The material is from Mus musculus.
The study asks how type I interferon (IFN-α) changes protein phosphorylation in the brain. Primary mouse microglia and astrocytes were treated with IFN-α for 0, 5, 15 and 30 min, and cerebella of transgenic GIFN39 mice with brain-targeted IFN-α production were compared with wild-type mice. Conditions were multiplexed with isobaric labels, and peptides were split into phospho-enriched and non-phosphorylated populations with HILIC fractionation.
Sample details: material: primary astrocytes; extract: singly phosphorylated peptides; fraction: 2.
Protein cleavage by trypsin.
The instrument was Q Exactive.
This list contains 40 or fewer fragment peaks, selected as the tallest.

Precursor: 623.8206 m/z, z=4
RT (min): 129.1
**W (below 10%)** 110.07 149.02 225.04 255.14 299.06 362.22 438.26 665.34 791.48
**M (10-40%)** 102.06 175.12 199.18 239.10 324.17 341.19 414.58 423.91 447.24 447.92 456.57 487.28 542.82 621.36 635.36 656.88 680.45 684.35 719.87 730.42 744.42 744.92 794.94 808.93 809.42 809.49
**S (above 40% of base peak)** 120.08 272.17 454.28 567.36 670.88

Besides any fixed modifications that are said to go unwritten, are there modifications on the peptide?
Yes, it has an iTRAQ 4-plex tag on the N-terminus, an iTRAQ 4-plex tag on K4, phosphorylation on S7 and phosphorylation on S16.

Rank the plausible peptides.
(itraq4)-ELEK(itraq4)RAS(ph)GQAFELILS(ph)PR, probability 0.99

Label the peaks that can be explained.
  175.12 y1
  272.17 y2
  665.34 y5
  684.35 b9^2+
  456.57 b9^3+
  719.87 b10^2+
  255.14 y2-17
  341.19 y3-98
  454.28 y4-98
  567.36 y5-98
  324.17 y5-18^2+
  680.45 y6-98
  809.49 y7-98
  542.82 b7-98^2+
  635.36 b9-98^2+
  670.88 b10-98^2+
  744.42 b11-98^2+
  808.93 b12-98^2+
  102.06 immonium E
  120.08 immonium F
  744.92 b11-98^2+ iso1

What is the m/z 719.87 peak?
mz=719.87; ion=b10^2+; description=the first 10 residues (ELEKRASGQA), charge 2+